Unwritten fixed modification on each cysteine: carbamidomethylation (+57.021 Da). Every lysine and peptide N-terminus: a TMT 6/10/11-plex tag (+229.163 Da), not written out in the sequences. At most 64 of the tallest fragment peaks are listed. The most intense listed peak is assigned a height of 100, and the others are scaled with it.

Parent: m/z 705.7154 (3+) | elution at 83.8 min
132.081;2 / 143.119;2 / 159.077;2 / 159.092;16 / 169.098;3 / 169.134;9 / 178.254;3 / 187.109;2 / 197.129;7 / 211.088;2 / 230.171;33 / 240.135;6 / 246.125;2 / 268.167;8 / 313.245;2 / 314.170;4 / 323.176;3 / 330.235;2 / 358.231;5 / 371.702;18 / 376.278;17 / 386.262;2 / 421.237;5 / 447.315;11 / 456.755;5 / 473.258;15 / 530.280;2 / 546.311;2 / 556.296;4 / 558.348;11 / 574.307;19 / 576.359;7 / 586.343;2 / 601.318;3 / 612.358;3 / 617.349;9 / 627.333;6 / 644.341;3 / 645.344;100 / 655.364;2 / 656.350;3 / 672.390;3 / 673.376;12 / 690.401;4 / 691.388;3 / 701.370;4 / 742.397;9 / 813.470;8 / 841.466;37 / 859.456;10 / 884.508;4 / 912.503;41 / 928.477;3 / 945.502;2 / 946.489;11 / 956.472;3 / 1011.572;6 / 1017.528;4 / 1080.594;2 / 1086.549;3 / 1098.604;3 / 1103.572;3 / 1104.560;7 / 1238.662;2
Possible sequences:
* QDTAPVAVSASWN[Ammonia-loss]EAK (likely, 75%)
Measured neutral mass: 2114.124 Da
Peak identities:
- int SA, 159.077
- imm. W, 159.092
- int AP, 169.098
- int PV-28, 169.134
- int VS, 187.109
- int PV, 197.129
- intact tag, 230.171
- int APV, 268.167
- a1, 330.235
- b1, 358.231
- y1, 376.278
- y2, 447.315
- b2, 473.258
- a3, 546.311
- b3-18, 556.296
- y3-18, 558.348
- b3, 574.307
- y3, 576.359
- a4, 617.349
- b4-18, 627.333
- b4, 645.344
- y4-18, 655.364
- y4-17, 656.350
- y4, 673.376
- b5, 742.397
- a6, 813.470
- b6, 841.466
- y5, 859.456
- a7, 884.508
- b7, 912.503
- y6-18, 928.477
- y6, 946.489
- b8, 1011.572
- y7, 1017.528
- b9-18, 1080.594
- y8-18, 1086.549
- b9, 1098.604
- y8, 1104.560
- b11-18, 1238.662

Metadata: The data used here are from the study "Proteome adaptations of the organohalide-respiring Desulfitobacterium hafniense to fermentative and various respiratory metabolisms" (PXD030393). The sample analysed here came from Desulfitobacterium hafniense DCB-2. Sample details: strain: DCB-2; material: cells; extract: OFF-Gel peptide fraction; fraction: 02. The proteins had been digested by trypsin. These are HCD spectra acquired on Orbitrap Fusion Lumos.